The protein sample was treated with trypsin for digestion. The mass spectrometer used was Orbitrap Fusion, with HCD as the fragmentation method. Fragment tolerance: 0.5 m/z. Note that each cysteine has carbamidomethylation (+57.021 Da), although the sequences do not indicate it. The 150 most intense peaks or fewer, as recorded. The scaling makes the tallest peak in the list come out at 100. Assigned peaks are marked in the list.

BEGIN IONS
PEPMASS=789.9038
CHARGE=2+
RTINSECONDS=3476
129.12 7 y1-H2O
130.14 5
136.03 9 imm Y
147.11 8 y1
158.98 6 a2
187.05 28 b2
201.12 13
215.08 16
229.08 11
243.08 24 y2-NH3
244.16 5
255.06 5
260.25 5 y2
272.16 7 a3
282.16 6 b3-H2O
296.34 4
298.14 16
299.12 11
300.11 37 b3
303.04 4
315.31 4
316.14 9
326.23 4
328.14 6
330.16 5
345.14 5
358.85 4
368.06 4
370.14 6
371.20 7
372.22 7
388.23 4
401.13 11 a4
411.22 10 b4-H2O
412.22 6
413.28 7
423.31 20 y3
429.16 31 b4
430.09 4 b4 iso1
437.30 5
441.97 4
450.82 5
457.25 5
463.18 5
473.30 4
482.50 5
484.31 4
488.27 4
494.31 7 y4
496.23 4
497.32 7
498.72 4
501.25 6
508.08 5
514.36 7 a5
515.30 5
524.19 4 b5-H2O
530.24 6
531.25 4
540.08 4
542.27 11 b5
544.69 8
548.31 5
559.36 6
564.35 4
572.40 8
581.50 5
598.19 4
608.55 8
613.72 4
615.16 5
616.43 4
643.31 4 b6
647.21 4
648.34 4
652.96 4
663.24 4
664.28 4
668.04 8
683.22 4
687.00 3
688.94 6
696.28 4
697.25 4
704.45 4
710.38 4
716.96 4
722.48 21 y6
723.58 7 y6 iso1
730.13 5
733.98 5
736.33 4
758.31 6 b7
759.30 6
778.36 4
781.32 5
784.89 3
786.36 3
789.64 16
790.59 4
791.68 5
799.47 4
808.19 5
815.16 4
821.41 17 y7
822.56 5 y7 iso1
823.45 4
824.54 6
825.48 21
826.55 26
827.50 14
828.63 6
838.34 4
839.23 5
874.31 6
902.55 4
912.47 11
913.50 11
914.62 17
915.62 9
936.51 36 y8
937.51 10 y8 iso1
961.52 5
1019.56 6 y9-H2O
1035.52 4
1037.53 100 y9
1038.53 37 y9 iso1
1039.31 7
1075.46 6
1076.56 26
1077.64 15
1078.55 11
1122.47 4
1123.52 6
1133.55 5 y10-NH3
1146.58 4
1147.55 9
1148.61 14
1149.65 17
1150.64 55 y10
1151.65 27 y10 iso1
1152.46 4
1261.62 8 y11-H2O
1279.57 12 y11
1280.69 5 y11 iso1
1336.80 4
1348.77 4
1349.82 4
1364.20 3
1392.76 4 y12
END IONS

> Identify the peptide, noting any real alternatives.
{"GELEITDVNNAYLK": "very strong, 99%"}

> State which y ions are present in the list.
y1, y2, y3, y4, y6, y7, y8, y9, y10, y11 and y12.

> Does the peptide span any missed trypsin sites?
Zero.

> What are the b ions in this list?
b2, b3, b4, b5, b6 and b7.

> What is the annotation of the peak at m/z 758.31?
The peak at m/z 758.31 comes from b7, that is, the first 7 residues (GELEITD), charge 1+.